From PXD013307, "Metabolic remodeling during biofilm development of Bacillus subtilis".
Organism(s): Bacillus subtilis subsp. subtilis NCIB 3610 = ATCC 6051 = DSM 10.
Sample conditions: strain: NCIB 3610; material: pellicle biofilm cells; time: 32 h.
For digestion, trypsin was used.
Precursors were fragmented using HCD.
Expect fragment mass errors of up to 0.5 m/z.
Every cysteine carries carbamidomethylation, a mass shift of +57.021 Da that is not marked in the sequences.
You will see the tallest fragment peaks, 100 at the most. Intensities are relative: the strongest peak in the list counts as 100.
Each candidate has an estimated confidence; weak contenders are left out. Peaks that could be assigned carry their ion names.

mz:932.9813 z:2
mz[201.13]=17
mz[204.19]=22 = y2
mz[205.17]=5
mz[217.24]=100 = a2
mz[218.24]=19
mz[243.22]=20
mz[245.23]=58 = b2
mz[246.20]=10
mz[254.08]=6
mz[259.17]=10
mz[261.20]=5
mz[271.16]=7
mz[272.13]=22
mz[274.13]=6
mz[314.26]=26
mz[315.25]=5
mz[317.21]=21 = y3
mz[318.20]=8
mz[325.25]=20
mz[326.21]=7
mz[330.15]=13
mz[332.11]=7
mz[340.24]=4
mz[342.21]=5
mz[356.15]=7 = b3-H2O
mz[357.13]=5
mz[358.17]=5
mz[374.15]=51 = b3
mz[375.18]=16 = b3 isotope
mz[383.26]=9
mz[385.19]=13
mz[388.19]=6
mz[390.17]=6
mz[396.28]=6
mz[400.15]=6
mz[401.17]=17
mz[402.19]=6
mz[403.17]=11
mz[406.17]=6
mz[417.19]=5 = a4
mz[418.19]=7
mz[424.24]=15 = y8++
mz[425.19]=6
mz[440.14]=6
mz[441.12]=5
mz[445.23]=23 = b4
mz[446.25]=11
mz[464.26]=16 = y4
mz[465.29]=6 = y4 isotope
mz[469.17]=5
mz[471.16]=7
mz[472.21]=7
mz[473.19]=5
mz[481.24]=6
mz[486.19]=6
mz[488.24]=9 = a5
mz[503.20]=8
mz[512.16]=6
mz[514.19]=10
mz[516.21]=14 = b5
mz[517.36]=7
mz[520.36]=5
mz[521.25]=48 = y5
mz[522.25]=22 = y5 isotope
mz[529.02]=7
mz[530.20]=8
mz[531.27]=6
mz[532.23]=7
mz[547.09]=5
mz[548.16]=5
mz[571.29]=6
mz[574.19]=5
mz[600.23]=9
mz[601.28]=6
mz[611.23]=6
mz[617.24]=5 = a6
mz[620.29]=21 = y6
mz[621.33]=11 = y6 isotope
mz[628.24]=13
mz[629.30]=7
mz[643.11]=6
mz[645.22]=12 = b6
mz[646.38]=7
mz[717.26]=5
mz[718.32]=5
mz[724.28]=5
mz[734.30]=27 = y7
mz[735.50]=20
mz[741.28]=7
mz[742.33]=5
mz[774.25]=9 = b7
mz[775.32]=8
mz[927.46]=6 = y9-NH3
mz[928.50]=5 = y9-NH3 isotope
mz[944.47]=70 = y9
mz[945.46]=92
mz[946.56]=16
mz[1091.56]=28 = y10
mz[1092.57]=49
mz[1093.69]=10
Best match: MLEAAEEFPINVGFLGK (very strong)
Mods: none; Formula: C86H133N19O25S; Share of listed intensity explained: 46%; Protein: Urease subunit alpha (ureC, P77837); Location: 183-199; Protein's organism: Bacillus subtilis; Order not fixed by the main ion series: M1-L2, G16-K17